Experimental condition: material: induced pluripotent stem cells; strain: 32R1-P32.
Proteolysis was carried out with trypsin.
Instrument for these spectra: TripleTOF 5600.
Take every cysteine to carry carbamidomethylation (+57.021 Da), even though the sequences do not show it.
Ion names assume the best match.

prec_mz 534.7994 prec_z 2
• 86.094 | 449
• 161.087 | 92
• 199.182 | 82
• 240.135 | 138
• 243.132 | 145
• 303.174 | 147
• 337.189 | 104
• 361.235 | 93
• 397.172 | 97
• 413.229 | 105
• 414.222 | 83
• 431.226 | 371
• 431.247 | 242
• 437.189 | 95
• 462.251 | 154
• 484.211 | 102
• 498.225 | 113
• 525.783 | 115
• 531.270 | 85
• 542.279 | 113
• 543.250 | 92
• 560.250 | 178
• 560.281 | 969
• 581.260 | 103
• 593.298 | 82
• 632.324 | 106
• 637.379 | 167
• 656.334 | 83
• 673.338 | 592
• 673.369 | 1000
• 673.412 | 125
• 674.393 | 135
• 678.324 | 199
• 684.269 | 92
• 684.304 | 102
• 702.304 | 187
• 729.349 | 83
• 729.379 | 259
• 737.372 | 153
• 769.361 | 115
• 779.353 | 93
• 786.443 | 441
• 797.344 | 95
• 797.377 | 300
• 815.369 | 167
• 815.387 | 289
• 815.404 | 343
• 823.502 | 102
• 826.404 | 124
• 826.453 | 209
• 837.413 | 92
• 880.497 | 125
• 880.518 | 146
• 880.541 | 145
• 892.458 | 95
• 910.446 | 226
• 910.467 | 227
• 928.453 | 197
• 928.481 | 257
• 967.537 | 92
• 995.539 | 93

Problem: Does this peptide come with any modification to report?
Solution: Yes. Modification entry: cyclisation to pyroglutamate on the N-terminus.

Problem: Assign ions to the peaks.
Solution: 303.174 y2 | 560.281 y4 | 673.369 y5 | 337.189 y5++ | 240.135 b2 | 637.379 b5 | 542.279 y4-H2O | 543.250 y4-NH3 | 656.334 y5-NH3 | 86.094 imm. L/I

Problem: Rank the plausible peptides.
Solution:
* (-17.03)-QKRLQEQR (near certain)

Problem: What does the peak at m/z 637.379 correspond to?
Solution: The signal at m/z 637.379 is annotated b5: the first 5 residues (QKRLQ), charge 1+.

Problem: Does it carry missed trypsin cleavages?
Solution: 2 (after K2 and R3).

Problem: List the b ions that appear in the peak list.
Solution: b2 and b5.

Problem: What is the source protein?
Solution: Leiomodin-1 (LMOD1, P29536), residues 476 to 483.